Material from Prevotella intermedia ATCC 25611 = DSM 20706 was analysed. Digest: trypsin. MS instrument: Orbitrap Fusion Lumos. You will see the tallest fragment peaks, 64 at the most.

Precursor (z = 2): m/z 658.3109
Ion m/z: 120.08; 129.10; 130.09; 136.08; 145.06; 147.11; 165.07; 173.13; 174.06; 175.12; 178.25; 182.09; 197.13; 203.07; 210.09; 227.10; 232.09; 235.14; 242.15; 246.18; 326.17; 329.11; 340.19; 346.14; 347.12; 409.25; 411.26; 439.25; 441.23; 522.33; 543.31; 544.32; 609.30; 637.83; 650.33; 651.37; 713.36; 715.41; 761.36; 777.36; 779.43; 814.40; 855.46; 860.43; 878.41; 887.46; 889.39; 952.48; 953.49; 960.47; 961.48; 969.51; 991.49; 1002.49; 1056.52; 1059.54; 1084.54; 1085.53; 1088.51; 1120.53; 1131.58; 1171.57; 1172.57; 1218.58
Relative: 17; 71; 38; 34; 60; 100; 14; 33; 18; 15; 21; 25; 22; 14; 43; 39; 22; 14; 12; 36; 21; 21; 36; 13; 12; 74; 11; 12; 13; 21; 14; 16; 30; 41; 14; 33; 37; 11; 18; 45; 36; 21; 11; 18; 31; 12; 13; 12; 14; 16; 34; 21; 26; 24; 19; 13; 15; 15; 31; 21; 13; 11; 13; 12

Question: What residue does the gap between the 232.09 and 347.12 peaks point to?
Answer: Peak-to-peak difference 115.03; matches aspartate (D), residue mass 115.03.

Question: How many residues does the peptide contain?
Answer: Its length is 11 residues.

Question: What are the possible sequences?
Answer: SGSDW[Trp->Kynurenin]QEIYVK
Match probability: 90%

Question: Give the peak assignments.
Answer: [(129.10, "y1-H2O"), (130.09, "y1-NH3"), (136.08, "imm Y"), (145.06, "b2"), (147.11, "y1"), (232.09, "b3"), (246.18, "y2"), (329.11, "b4-H2O"), (347.12, "b4"), (409.25, "y3"), (522.33, "y4"), (651.37, "y5"), (779.43, "y6"), (952.48, "y7-NH3"), (953.49, "y7-NH3 iso1"), (969.51, "y7"), (1084.54, "y8"), (1085.53, "y8 iso1"), (1171.57, "y9"), (1172.57, "y9 iso1")]

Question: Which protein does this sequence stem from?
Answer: prolyl oligopeptidase (D2S45_03115, A0A3R8HQD1), residues 163 to 173 (other genes whose proteins hold it: 13).

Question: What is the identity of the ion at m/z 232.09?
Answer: The m/z 232.09 peak is b3, meaning the first 3 residues (SGS), charge 1+.

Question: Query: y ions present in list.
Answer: y1, y2, y3, y4, y5, y6, y7, y8 and y9.

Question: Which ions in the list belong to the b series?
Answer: b2, b3 and b4.